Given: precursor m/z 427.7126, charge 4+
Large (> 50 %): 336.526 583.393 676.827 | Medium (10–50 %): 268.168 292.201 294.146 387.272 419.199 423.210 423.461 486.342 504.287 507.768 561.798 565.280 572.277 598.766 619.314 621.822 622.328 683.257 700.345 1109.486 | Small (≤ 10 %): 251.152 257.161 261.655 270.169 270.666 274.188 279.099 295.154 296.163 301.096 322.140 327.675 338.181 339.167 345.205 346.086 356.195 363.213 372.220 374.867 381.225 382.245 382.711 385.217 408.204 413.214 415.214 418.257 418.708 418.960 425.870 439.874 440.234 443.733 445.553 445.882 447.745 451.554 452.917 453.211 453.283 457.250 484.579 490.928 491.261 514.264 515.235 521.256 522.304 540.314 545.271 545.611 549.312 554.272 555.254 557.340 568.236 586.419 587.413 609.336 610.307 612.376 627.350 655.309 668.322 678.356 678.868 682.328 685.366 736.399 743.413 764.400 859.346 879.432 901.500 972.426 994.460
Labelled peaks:
381.225 → y3
447.745 → y7^2
504.287 → y8^2
336.526 → y8^3
561.798 → y9^2
374.867 → y9^3
619.314 → y10^2
413.214 → y10^3
676.827 → y11^2
451.554 → y11^3
484.579 → y12^3
356.195 → b3
363.213 → y3-H2O
610.307 → y10-H2O^2
668.322 → y11-NH3^2
338.181 → b3-H2O
339.167 → b3-NH3
453.211 → b4-H2O
568.236 → b5-H2O
683.257 → b6-H2O
598.766 → b10-H2O^2
655.309 → b11-H2O^2
423.210 → parent-H2O^4
423.461 → parent-NH3^4
346.086 → int DDD
385.217 → int DLR
514.264 → int LRDE
Matches:
- QQVDDDLRDEIHPK | 99%
PTMs: none
Elemental formula: C71H114N22O27
Calculated mass: 1706.8224 Da
Precursor mass error: -0.6 ppm
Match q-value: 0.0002
Species: Myxococcus xanthus
Stretches of unproven order: R8-I11, H12-K14
Further peaks fit a co-eluting peptide: GKPVASC[Carbamidomethyl]PVLVR/3 at m/z 428.25, with y2 274.188, b4 382.245, y3 387.272, b5 453.283, y4 486.342, b6 540.314, y5 583.393, b7 700.345, y8 901.500

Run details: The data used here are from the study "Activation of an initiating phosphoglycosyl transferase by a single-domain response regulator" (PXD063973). The sample analysed here came from Myxococcus xanthus DK 1622. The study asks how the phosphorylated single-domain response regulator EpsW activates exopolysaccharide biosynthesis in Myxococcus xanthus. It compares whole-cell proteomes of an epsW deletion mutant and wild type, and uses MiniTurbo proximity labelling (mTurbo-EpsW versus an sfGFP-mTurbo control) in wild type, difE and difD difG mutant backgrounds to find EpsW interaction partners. Cleaved with trypsin. Setup: Orbitrap Exploris 480, HCD.